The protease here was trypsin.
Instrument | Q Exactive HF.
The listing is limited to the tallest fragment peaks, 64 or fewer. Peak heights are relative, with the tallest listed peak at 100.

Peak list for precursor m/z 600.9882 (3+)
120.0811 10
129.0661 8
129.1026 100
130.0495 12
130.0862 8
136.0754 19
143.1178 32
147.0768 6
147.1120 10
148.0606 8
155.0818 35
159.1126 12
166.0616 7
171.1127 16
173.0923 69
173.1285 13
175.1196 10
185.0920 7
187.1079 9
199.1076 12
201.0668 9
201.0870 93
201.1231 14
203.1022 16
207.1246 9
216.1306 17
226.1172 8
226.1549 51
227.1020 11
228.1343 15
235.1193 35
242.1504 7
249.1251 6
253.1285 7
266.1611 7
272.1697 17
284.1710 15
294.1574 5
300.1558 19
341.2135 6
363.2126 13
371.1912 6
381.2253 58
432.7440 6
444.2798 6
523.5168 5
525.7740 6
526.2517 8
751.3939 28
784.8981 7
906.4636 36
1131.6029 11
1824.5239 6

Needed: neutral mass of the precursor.
Neutral mass: 1799.943 Da; formula: (m/z − 1.00728) × 3.

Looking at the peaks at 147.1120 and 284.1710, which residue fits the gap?
Observed difference: 137.0590. Matching residue: histidine (H). Residue mass: 137.0589.

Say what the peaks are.
147.1120 y1, 284.1710 y2, 381.2253 y3, 906.4636 y8, 1131.6029 y10, 751.3939 y14 2+, 201.0870 b2, 300.1558 b3, 371.1912 b4, 129.1026 y1-H2O, 130.0862 y1-NH3, 266.1611 y2-H2O, 363.2126 y3-H2O, 173.0923 a2, 228.1343 int VAG, 242.1504 int AGI, 526.2517 int PEEGI

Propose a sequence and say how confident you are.
#1 AEVAGIEPKPEEGIPHK (prob. 99%)

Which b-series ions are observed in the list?
b2, b3 and b4.

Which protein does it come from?
Lysine--tRNA ligase (ALT_0698, A0AAN4T735, Aspergillus lentulus), residues 588 to 604.

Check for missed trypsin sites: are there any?
None present.